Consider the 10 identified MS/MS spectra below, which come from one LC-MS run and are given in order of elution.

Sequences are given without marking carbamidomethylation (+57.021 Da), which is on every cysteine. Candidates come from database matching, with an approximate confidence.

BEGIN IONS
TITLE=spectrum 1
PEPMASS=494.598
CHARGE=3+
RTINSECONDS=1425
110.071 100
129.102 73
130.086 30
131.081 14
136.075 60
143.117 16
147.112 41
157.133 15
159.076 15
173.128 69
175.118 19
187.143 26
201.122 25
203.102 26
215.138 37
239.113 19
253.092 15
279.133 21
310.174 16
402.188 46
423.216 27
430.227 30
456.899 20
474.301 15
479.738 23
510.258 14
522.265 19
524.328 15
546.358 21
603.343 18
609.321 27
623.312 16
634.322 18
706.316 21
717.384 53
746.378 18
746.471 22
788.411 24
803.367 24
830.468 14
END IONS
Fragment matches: 110.071 imm H; 129.102 y1-H2O+; 136.075 imm Y; 147.112 y1+; 215.138 b2+; 130.086 y1-NH3+; 609.321 y5+; 423.216 y11+++; 187.143 a2+; 456.899 y12+++; 634.322 y11++; 746.378 y6+; 310.174 y2+; 623.312 b6+; 510.258 y4+
Top hit: ITHDGVLHVEAYK
Probability: 99%
Monoisotopic mass: 1480.7674 Da
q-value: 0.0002

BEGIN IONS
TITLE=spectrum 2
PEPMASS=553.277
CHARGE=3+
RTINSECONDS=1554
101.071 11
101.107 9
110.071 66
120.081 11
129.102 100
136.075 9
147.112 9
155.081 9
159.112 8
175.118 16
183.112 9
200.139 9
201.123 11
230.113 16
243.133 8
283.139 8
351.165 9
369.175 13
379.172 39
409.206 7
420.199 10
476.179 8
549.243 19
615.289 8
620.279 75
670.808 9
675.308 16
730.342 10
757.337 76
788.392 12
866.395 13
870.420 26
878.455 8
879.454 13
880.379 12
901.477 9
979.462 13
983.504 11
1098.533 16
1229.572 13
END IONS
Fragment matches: 757.337 y6+; 620.279 y5+; 110.071 imm H; 379.172 y6++; 870.420 y7+; 549.243 y4+; 175.118 y1+; 675.308 b6+; 1098.533 y9+; 230.113 int(TQ); 1229.572 y10+; 788.392 b7+; 101.071 imm Q; 983.504 y8+; 420.199 y3+; 200.139 b2+; 670.808 y11-NH3++; 101.107 a1+; 901.477 b8+; 183.112 b2-NH3+; 476.179 int(TQMD); 615.289 y10++
Top hit: KATQMDIIHAENMR
Probability: 99%
Monoisotopic mass: 1656.8076 Da
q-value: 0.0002

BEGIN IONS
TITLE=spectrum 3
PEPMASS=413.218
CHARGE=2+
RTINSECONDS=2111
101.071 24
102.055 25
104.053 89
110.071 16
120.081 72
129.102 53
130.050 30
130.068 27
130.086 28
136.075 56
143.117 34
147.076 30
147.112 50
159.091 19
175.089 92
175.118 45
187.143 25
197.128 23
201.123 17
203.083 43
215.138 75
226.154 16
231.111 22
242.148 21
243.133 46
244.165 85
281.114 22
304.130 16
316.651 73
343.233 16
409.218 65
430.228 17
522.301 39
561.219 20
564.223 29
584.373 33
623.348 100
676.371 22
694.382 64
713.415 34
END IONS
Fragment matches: 623.348 y5+; 175.089 a2+; 104.053 imm M; 215.138 int(TL); 120.081 imm F; 409.218 y3+; 694.382 y6+; 175.118 y1+; 203.083 b2+; 522.301 y4+; 187.143 int(TL-CO); 197.128 int(TL-H2O); 676.371 y6-H2O+; 304.130 b3+
Top hit: MATLFSR
Probability: 98%
Monoisotopic mass: 824.4215 Da
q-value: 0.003

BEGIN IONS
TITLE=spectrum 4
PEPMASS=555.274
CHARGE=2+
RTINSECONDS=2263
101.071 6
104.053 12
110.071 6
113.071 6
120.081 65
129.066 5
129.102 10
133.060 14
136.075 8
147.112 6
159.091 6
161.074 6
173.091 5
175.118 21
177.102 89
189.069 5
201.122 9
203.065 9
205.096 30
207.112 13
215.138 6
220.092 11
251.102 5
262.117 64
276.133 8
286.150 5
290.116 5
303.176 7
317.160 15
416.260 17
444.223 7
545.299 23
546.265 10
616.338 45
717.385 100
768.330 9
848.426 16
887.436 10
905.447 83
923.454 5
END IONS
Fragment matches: 717.385 y6+; 177.102 a2+; 905.447 y8+; 120.081 imm F; 262.117 b3+; 616.338 y5+; 205.096 b2+; 545.299 y4+; 175.118 y1+; 416.260 y3+; 848.426 y7+; 104.053 imm M; 546.265 p-H2O++; 887.436 y8-H2O+; 444.223 y8-H2O++; 303.176 y2+; 101.071 imm Q; 161.074 int(GM-CO); 173.091 int(TA); 290.116 int(GMT); 286.150 y2-NH3+; 189.069 int(GM)
Top hit: GFGMTAELQR
Probability: 99%
Monoisotopic mass: 1108.5335 Da
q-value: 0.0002

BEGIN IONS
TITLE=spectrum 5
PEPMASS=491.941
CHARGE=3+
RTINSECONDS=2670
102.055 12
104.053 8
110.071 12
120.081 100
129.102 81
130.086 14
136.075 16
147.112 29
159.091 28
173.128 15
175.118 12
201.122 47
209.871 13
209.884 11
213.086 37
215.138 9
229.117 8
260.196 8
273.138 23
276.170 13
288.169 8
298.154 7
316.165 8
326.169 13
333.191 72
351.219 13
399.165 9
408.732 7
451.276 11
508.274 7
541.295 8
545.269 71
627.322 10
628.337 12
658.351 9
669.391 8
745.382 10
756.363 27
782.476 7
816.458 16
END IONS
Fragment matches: 120.081 imm F; 129.102 y1-H2O+; 333.191 y2+; 545.269 y4+; 201.122 int(LS); 213.086 int(PD); 147.112 y1+; 159.091 imm W; 273.138 y4++; 816.458 b7+; 173.128 int(LS-CO); 130.086 y1-NH3+; 326.169 int(PDL); 276.170 b2+; 745.382 y6+; 399.165 int(PDW); 658.351 y5+; 229.117 int(DL); 316.165 y2-NH3+; 408.732 b7++
Top hit: FKKPDLSLPDWK
Probability: 99%
Monoisotopic mass: 1472.8028 Da
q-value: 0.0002

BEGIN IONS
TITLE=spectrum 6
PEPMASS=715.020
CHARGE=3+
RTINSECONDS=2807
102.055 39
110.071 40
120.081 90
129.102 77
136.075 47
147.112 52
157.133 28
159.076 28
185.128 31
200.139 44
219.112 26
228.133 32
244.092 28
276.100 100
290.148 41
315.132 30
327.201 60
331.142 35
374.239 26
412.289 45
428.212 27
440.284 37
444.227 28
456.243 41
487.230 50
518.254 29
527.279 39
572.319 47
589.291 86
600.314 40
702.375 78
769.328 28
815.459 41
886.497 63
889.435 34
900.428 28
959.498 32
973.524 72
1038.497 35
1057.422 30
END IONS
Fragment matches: 589.291 y6+; 702.375 y7+; 129.102 y1-H2O+; 973.524 y10+; 886.497 y9+; 147.112 y1+; 200.139 y2-H2O+; 815.459 y8+; 110.071 imm H; 102.055 a1+; 1057.422 b11+; 518.254 y5+; 769.328 b8+
Top hit: EMHATAGASSNLSALLANDAAK
Probability: 90%
Monoisotopic mass: 2142.0375 Da
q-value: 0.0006

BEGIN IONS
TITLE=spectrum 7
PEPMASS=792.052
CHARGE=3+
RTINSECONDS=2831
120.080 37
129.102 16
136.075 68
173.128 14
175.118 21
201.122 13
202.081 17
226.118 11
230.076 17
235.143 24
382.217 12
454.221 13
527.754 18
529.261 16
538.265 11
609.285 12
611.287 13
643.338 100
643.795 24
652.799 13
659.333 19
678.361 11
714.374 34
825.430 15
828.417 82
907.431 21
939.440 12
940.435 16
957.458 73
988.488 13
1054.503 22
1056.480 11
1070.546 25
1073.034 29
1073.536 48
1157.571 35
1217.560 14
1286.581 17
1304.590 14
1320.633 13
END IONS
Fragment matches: 643.338 y5+; 828.417 y7+; 957.458 y8+; 136.075 imm Y; 1073.536 y18++ isotope; 120.080 imm F; 1157.571 y10+; 714.374 y6+; 1073.034 y18++; 1070.546 y9+; 643.795 b11-H2O++; 1054.503 b9+; 175.118 y1+; 907.431 b8+; 527.754 b9++; 1286.581 b11-H2O+; 230.076 b2+; 202.081 a2+; 940.435 y8-NH3+; 529.261 y4-NH3+; 173.128 int(SI-CO); 1217.560 b10+; 1304.590 b11+; 454.221 b8++; 1320.633 y11+; 611.287 b5+; 652.799 b11++; 201.122 int(SI); 609.285 b10++; 382.217 int(PQR); 939.440 y8-H2O+; 226.118 int(PQ); 678.361 int(PQRPQA)
Top hit: NDPQRPQAFYSIENAPEIER
Probability: 99%
Monoisotopic mass: 2373.1349 Da
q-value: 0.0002

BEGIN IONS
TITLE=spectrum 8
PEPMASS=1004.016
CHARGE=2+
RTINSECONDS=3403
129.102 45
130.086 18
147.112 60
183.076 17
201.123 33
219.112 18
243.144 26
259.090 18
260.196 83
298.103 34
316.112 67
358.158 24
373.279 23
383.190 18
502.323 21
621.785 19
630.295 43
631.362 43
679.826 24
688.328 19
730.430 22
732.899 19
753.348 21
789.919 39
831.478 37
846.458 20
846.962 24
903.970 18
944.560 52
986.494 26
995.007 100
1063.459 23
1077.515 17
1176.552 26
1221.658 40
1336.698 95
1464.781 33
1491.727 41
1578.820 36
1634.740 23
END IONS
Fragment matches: 995.007 p-H2O++; 1336.698 y11+; 260.196 y2+; 316.112 b3+; 147.112 y1+; 944.560 y8+; 129.102 y1-H2O+; 631.362 y5+; 630.295 b11-H2O++; 1221.658 y10+; 789.919 y13++; 831.478 y7+; 1578.820 y13+; 298.103 b3-H2O+; 201.123 int(TV); 1464.781 y12+; 1176.552 b10+; 243.144 int(NK); 846.962 y14++ isotope; 358.158 int(VEE); 679.826 b12-H2O++; 1634.740 b14+; 373.279 y3+; 1063.459 b9+; 730.430 y6+; 753.348 b13++; 502.323 y4+; 846.458 y14++; 732.899 y12++; 130.086 y1-NH3+; 259.090 int(EE); 903.970 y15++; 183.076 b2-H2O+
Top hit: EADLNKDNYLTVEEIIK
Probability: 99%
Monoisotopic mass: 2006.0208 Da
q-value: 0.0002

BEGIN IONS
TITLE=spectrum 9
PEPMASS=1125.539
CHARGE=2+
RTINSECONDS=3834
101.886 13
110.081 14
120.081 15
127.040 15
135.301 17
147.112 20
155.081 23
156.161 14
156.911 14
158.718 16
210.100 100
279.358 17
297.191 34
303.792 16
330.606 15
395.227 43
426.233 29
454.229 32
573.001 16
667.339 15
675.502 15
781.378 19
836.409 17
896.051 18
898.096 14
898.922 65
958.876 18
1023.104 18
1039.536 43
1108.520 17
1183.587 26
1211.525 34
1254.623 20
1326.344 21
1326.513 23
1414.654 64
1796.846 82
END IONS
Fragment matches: 1796.846 y17+; 898.922 y17++; 1414.654 y13+; 395.227 y3+; 1039.536 y9+; 1211.525 b13+; 454.229 b5+; 426.233 a5+; 1183.587 y11+; 155.081 b2+; 147.112 y1+; 1254.623 y12+; 836.409 b9+; 120.081 imm F
Top hit: GPGLEPEGVCAGSPAEFTVFTK
Probability: 90%
Monoisotopic mass: 2249.0674 Da
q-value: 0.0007

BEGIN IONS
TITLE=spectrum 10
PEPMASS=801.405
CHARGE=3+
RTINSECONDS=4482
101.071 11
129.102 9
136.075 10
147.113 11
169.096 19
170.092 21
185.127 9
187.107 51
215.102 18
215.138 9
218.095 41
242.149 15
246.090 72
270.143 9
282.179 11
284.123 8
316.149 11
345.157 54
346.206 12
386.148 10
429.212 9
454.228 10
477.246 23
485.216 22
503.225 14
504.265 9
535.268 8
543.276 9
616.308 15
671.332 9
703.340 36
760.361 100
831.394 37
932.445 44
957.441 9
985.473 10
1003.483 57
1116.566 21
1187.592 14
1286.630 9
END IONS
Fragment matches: 760.361 y7+; 246.090 b2+; 1003.483 y10+; 345.157 b3+; 187.107 int(VS); 932.445 y9+; 218.095 a2+; 831.394 y8+; 703.340 y6+; 477.246 y4+; 485.216 b5-H2O+; 1116.566 y11+; 169.096 int(VS-H2O); 616.308 b6+; 242.149 int(IQ); 1187.592 y12+; 503.225 b5+; 346.206 y3+; 101.071 imm Q; 147.113 y1+; 985.473 y10-H2O+; 129.102 y1-H2O+; 185.127 int(AI); 1286.630 b13+; 215.138 int(TI); 284.123 int(GPE)
Top hit: NMVSAIGAETIQAIATAGPEMQAK
Probability: 99%
Monoisotopic mass: 2401.1981 Da
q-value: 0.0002

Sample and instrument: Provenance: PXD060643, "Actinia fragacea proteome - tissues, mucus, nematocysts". The sample originates from Actinia fragacea. Conditions of this sample: extract: SDT buffer protein extract, trypsin digest. Digested with trypsin. Instrument used: Q Exactive HF.